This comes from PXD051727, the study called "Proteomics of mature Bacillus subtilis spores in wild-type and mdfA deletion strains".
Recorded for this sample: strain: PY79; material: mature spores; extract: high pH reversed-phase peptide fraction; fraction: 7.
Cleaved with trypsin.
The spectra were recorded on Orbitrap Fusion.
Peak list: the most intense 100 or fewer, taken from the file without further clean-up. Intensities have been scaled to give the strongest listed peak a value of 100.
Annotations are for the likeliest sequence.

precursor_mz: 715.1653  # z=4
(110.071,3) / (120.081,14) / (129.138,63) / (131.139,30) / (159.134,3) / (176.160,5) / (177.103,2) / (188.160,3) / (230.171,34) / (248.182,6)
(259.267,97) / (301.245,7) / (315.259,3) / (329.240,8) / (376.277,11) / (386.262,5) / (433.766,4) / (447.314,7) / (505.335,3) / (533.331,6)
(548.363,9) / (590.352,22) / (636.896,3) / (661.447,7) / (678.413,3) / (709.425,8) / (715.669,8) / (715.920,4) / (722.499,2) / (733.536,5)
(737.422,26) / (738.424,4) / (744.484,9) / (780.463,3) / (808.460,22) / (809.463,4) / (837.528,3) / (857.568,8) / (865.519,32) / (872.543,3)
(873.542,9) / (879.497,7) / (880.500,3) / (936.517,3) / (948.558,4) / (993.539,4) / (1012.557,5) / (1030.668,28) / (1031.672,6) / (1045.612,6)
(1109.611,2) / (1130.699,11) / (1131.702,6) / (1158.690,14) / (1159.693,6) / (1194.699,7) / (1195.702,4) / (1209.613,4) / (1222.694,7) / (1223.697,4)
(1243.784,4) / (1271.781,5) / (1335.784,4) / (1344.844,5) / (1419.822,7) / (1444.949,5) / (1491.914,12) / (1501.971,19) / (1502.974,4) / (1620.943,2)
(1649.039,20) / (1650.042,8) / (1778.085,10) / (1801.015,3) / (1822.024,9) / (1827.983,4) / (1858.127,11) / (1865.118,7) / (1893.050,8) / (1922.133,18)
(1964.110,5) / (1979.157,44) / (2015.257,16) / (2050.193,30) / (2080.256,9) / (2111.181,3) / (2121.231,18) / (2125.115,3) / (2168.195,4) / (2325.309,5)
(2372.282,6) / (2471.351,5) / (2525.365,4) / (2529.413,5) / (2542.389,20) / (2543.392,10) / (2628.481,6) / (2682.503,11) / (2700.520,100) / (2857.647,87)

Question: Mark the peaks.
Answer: y1 +K(+229.16) at 376.277, y2 +K(+229.16) at 733.536, y5 +PAE at 1030.668, y7 +GK(+229.16) at 1444.949, y8 +G at 1501.971, y9 +F at 1649.039, y10 +E at 1778.085, y11 +S at 1865.118, y12 +G at 1922.133, y13 +G at 1979.157, y14 +A at 2050.193, y15 +A at 2121.231, y17 +GF at 2325.309, y19 +GF at 2529.413, b1 +(+229.16)-V at 329.240, b2 +G at 386.262, b3 +F at 533.331, b4 +G at 590.352, b5 +F at 737.422, b6 +A at 808.460, b7 +A at 879.497, b8 +G at 936.517, b9 +G at 993.539, b11 +SE at 1209.613, b15 at 1827.983, b18 +PAE at 2125.115, a1 at 301.245, a3 at 505.335, a5 at 709.425, a6 at 780.463, p at 2857.647, immonium F at 120.081, cleaved tag at 230.171, reporter at 129.138, reporter at 131.139, b5 iso1 at 738.424, b6 iso1 at 809.463, b7 iso1 at 880.500, y5 iso1 at 1031.672, y8 iso1 at 1502.974, y9 iso1 at 1650.042

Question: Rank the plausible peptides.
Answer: (+229.16)-VGFGFAAGGSEFGGK(+229.16)PAEK(+229.16)K(+229.16) [high, 99%]

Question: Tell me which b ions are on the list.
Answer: b1, b2, b3, b4, b5, b6, b7, b8, b9, b11, b15 and b18.

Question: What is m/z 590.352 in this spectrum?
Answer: m/z: 590.352 | Ion: b4 | Description: the first 4 residues (VGFG), charge 1+